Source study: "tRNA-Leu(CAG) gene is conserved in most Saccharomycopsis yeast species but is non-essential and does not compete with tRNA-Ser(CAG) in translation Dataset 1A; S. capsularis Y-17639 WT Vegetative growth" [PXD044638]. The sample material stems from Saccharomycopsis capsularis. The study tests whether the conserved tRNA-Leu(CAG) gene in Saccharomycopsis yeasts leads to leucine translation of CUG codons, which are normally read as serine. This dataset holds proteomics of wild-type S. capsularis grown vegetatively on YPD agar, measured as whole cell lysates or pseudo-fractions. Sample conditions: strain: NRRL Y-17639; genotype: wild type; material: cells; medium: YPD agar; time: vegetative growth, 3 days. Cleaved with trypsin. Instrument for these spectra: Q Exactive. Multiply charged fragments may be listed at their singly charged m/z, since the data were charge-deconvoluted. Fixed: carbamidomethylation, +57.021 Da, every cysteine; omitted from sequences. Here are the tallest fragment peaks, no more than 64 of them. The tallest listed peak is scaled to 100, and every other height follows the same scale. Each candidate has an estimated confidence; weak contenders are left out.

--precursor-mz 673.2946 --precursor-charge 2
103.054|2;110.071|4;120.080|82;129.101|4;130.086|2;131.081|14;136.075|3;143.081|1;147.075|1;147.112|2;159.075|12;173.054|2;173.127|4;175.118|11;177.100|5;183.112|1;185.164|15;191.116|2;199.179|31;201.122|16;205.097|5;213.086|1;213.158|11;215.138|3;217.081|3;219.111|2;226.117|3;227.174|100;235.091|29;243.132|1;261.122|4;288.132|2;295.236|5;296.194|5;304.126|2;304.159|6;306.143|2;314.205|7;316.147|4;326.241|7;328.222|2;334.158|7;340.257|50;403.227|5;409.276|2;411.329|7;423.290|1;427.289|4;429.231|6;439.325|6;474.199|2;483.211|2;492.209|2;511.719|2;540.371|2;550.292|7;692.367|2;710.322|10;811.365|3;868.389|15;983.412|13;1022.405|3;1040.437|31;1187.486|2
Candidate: SAFGN[Deamidated]GTCFVER
Estimated probability: 0.99
Alternative assignments: -
Modifications: deamidation on N5
Precursor error: -1.6 ppm
Cleavages seen: 10 of 11
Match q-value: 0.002
Measured neutral mass: 1344.575 Da
Residues whose order the peaks leave open: S1-A2
Peak identities: 175.118 is y1 +R; 304.159 is y2 +E; 403.227 is y3 +V; 550.292 is y4 +F; 710.322 is y5 +C; 811.365 is y6 +T; 868.389 is y7 +G; 983.412 is y8 +N[Deamidated]; 492.209 is y8²⁺; 1040.437 is y9 +G; 1187.486 is y10 +F; 159.075 is b2 +SA; 306.143 is b3 +F; 483.211 is y8-H2O²⁺; 511.719 is y9-H2O²⁺; 288.132 is b3-H2O; 131.081 is a2; 120.080 is F immonium